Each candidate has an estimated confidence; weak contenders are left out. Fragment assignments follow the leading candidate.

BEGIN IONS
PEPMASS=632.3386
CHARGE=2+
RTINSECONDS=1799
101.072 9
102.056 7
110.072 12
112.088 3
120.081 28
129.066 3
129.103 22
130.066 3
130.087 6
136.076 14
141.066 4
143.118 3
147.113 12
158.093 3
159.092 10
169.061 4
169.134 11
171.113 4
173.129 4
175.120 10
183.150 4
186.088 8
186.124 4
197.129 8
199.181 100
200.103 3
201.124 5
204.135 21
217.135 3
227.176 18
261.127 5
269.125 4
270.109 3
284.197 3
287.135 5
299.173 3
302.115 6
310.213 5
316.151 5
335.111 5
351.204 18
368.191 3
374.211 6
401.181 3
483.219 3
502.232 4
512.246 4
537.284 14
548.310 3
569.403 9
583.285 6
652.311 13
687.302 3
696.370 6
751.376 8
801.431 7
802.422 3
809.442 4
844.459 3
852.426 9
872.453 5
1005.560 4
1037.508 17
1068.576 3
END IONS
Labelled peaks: 147.113 y1; 204.135 y2; 351.204 y3; 537.284 y4; 652.311 y5; 751.376 y6; 852.426 y7; 1037.508 y9; 227.176 b2; 284.197 b3; 129.103 y1-H2O; 130.087 y1-NH3; 186.124 y2-H2O; 199.181 a2; 143.118 internal IG-CO; 158.093 internal GQ-CO; 171.113 internal IG; 173.129 internal TV-CO; 186.088 internal GQ; 201.124 internal TV; 269.125 internal GQT-H2O; 287.135 internal GQT; 299.173 internal IGQ; 302.115 internal DW; 316.151 internal TVD; 401.181 internal VDW; 502.232 internal TVDW; 101.072 imm(Q); 120.081 imm(F); 159.092 imm(W)
Proposed sequence: LIGQTVDWFGK
Reliability: 0.90
Alternative assignments: none in contention
Modifications: none
Error: -2.6 ppm
Share of listed intensity explained: 67%
Bond coverage: 9 of 10
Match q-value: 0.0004
Protein: Plastocyanin-like domain-containing protein (NITMOv2_3660, A0A0K2GHG0)
Residues: 568-578
Protein's organism: Nitrospira moscoviensis
Observed mass: 1262.663 Da

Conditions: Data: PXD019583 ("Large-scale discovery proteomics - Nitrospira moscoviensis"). The sample was prepared from Nitrospira moscoviensis. Conditions of this sample: strain: M-1; genome: NZ_CP011801.1; material: cells; medium: NOB mineral salts medium with nitrite; setting: membrane bioreactor, steady state; extract: membrane protein fraction (DDM solubilised). Cleaved with trypsin. Spectrometer: Q Exactive.